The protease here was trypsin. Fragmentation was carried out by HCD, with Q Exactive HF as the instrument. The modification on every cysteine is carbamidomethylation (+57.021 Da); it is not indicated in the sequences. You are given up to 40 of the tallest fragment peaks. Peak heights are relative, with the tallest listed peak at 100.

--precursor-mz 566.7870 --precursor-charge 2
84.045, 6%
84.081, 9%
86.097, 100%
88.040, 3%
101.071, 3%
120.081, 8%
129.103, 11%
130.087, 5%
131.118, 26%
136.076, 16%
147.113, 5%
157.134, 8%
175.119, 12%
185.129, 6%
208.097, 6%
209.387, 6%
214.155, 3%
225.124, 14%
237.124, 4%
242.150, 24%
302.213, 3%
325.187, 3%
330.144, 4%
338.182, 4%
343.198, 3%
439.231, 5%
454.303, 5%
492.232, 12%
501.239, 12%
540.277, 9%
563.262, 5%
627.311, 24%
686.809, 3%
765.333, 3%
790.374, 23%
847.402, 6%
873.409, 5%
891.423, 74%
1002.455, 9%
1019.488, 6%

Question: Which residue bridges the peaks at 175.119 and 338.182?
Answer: The residue mass of tyrosine (Y) is 163.063, which matches the gap of 163.063.

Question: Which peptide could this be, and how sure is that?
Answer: IQTYSTTYR
Confidence: firm

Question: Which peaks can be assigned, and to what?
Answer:
| m/z | ion |
|---|---|
| 86.10 | Imm-L/I |
| 891.42 | y(7) |
| 627.31 | y(5) |
| 242.15 | b(2) |
| 790.37 | y(6) |
| 136.08 | Imm-Y |
| 225.12 | b(2)-NH3 |
| 501.24 | y(8)-H2O²⁺ |
| 175.12 | y(1) |
| 540.28 | y(4) |
| 1002.46 | y(8)-NH3 |
| 1019.49 | y(8) |
| 84.05 | Imm-Q-NH3 |
| 873.41 | y(7)-H2O |
| 439.23 | y(3) |
| 338.18 | y(2) |
| 325.19 | b(3)-H2O |
| 343.20 | b(3) |
| 101.07 | Imm-Q |
| 214.16 | a(2) |

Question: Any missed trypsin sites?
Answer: There are none.

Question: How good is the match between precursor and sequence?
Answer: The mass error is +3.0 ppm, as the calculated m/z is 566.7853.

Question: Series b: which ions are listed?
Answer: b2 and b3.

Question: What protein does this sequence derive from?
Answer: Coagulation factor XIII B chain (F13B, A0A452RW90, Ursus americanus), residues 285 to 293; number of other genes with the same peptide: 1.